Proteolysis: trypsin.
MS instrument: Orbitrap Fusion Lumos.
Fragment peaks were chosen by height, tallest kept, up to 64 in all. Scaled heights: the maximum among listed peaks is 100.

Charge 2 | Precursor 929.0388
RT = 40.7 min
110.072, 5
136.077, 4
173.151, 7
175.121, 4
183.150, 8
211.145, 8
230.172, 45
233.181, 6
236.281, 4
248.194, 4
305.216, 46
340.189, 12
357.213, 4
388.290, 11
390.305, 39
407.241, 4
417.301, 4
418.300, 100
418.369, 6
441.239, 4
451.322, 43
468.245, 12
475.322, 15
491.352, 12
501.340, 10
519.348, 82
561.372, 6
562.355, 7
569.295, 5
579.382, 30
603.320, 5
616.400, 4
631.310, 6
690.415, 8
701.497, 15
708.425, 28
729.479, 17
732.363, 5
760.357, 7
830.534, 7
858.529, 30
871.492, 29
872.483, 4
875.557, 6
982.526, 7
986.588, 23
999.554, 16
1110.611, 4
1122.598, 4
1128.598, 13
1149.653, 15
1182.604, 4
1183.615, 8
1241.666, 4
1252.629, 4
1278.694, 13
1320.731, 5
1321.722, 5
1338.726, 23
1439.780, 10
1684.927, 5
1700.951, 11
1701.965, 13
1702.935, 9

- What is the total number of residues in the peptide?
  The peptide is 10 residues long.

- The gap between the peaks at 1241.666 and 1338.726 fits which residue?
  The spacing of 97.060 matches proline (P), whose residue mass is 97.053.

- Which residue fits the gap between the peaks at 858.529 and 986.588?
  The difference is 128.059, which corresponds to glutamine (Q), residue mass 128.059.

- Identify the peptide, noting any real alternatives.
  (tmtpro)-LTPLEQYEQK(tmtpro)
Confidence: firm

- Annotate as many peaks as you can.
  136.077 = immonium Y, 183.150 = internal PL-CO, 211.145 = internal PL, 305.216 = cleaved tag, 340.189 = internal PLE, 390.305 = a_1+, 418.300 = b_1+, 441.239 = internal TPLE, 451.322 = y_1+, 468.245 = internal PLEQ, 491.352 = a_2+, 501.340 = b_2-H2O+, 519.348 = b_2+, 561.372 = y_2-H2O+, 562.355 = y_2-NH3+, 579.382 = y_2+, 616.400 = b_3+, 631.310 = internal PLEQY, 690.415 = y_3-H2O+, 708.425 = y_3+, 729.479 = b_4+, 760.357 = internal PLEQYE, 830.534 = a_5+, 858.529 = b_5+, 871.492 = y_4+, 982.526 = y_5-NH3+, 986.588 = b_6+, 999.554 = y_5+, 1128.598 = y_6+, 1149.653 = b_7+, 1241.666 = y_7+, 1278.694 = b_8+, 1320.731 = y_8-H2O+, 1338.726 = y_8+, 1439.780 = y_9+

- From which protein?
  Amyloid beta precursor like protein 1 (Aplp1, Q03157), residues 544 to 553.